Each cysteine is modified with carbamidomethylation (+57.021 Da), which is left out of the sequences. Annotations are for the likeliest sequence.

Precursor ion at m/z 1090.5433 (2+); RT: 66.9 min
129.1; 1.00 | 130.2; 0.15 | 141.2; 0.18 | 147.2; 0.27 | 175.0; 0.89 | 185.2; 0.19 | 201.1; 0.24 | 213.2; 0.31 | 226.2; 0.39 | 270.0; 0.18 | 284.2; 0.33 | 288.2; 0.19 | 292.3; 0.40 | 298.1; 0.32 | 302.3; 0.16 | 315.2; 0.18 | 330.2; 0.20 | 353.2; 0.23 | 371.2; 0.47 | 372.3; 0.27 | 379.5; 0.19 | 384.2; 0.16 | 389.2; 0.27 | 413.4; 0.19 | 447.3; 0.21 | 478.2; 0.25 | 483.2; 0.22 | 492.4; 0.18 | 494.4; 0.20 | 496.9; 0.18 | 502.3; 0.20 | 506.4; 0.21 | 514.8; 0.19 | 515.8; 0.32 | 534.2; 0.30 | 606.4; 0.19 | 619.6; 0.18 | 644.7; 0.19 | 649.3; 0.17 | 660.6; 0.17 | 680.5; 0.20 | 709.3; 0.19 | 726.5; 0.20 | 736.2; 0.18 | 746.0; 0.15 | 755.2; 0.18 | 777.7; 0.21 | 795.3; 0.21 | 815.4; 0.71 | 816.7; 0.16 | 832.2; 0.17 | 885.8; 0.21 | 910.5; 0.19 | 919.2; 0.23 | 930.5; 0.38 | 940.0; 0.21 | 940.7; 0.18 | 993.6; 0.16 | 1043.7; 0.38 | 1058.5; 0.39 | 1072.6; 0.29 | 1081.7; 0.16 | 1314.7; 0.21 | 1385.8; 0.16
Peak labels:
- 175.0: y1 +R
- 502.3: y4 +LVD
- 815.4: y8
- 930.5: y9 +D
- 1043.7: y10 +I
- 1314.7: y13 +GVD
- 1385.8: y14 +A
- 940.0: y18++
- 302.3: b3 +TSL
- 680.5: b6 +SYK
- 795.3: b7 +D
- 726.5: y7-H2O
- 284.2: b3-H2O
- 371.2: b4-H2O
- 534.2: b5-H2O
- 389.2: b4 or y3
- 1081.7: precursor-H2O++
Proposed sequence: TSLSYKDAGVDIDAGNALVDR, 99%
Molecular formula: C92H150N26O35 | Calculated mass: 2179.0757 Da | Bond coverage: 9 of 20 | Precursor neutral mass: 2179.072 Da | Order taken from the database: T1-L3, S4-K6, G9-D11, A14-A17, L18-D20

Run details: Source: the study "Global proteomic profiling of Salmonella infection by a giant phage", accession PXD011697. Source organism: Salmonella phage SPN3US. Experimental condition: material: cells; medium: M9CA medium with glucose. Protein cleavage by trypsin. The peptides were measured on Orbitrap Fusion Lumos. The fragment scans are low resolution (about ±0.5 m/z).